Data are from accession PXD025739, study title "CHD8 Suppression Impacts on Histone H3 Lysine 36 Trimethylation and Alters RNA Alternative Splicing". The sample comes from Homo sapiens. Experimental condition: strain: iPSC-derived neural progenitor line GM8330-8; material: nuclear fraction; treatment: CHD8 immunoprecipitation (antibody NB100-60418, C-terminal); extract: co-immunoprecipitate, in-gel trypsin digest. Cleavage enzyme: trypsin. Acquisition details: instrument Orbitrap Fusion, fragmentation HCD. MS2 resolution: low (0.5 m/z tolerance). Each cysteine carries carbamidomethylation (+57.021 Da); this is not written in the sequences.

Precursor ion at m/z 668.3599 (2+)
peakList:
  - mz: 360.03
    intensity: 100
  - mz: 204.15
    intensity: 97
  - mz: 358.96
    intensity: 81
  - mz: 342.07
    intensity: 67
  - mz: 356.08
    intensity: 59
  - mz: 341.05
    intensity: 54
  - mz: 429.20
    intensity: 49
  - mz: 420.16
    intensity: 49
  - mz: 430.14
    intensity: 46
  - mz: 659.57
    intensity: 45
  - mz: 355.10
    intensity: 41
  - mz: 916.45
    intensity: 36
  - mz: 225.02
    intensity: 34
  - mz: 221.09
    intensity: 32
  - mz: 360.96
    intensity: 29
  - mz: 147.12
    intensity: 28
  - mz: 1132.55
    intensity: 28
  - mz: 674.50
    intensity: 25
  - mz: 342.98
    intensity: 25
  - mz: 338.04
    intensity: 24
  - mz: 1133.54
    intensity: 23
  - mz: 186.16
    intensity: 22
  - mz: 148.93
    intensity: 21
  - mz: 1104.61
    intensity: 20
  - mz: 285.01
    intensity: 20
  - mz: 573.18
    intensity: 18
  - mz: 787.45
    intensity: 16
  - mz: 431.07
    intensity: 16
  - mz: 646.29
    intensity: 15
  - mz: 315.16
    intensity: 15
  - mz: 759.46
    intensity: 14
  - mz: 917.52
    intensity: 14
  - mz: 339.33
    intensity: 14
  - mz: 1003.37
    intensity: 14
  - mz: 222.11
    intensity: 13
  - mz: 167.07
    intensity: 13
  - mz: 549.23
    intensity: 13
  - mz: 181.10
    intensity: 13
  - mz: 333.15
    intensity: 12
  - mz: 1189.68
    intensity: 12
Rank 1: RTTTITIESEGK (confident)
Calculated monoisotopic mass: 1334.7042 Da
Error: +0.8 ppm
Matched intensity: 45%
Backbone bonds with an ion: 7 of 11
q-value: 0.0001
Protein match: Chromodomain-helicase-DNA-binding protein 8 (CHD8, Q9HCK8)
Position in protein: 1337-1348
Species: Homo sapiens
Precursor neutral mass: 1334.705 Da
Fragment annotation: 147.12 [y1] | 186.16 [y2-H2O] | 204.15 [y2] | 315.16 [y3-H2O] | 333.15 [y3] | 342.07 [b3-NH3] | 420.16 [y4] | 549.23 [y5] | 573.18 [b5] | 659.57 [prec-H2O++] | 674.50 [b6] | 759.46 [a7] | 787.45 [b7] | 916.45 [b8] | 917.52 [b8 iso1] | 1003.37 [b9] | 1104.61 [a10] | 1132.55 [b10] | 1133.54 [b10 iso1] | 1189.68 [b11]